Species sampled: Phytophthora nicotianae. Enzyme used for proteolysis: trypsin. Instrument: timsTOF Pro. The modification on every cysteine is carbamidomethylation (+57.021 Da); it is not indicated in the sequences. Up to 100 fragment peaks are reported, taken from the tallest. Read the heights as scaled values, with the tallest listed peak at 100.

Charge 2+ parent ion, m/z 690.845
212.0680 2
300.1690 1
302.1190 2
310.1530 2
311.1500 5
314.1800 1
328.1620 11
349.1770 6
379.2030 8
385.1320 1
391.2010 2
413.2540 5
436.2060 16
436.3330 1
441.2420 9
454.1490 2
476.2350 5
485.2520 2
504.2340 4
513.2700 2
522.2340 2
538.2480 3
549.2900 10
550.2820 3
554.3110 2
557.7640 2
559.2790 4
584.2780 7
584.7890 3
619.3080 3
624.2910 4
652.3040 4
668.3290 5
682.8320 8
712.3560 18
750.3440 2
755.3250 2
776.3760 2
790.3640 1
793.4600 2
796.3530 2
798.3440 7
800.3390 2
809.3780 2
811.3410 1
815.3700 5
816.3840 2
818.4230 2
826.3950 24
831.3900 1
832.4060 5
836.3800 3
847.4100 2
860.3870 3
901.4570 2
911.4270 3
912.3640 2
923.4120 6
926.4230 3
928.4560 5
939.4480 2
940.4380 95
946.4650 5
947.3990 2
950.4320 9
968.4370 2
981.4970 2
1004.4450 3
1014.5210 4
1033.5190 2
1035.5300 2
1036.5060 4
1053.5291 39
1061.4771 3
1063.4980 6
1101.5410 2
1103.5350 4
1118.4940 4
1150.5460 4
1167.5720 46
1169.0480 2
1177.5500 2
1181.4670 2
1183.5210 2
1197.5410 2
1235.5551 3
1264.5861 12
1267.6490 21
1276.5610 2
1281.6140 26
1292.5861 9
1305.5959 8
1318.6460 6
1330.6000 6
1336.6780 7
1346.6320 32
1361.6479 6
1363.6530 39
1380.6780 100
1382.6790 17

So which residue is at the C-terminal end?
Lysine, K.

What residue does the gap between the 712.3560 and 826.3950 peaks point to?
The distance between the peaks is 114.0390, which fits the residue mass of asparagine (N), 114.0429.

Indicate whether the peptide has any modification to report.
No, nothing to report.

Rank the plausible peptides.
VNNINNYISSDK
Confidence: 99%

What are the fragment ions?
y(3) (349.1770), y(4) (436.2060), y(5) (549.2900), y(6) (712.3560), y(7) (826.3950), y(8) (940.4380), y(9) (1053.5291), y(10) (1167.5720), y(10)²⁺ (584.2780), y(11) (1281.6140), b(3) (328.1620), b(4) (441.2420), b(7) (832.4060), y(7)-NH3 (809.3780), y(8)-NH3 (923.4120), y(9)-H2O (1035.5300), y(9)-NH3 (1036.5060), y(10)-NH3 (1150.5460), y(11)-NH3 (1264.5861), b(3)-H2O (310.1530), b(6)-NH3 (652.3040), b(7)-NH3 (815.3700), b(8)-NH3 (928.4560), b(9)-H2O (1014.5210), b(10)-H2O (1101.5410), a(3) (300.1690), a(4) (413.2540), parent (1380.6780), internal NYI (391.2010)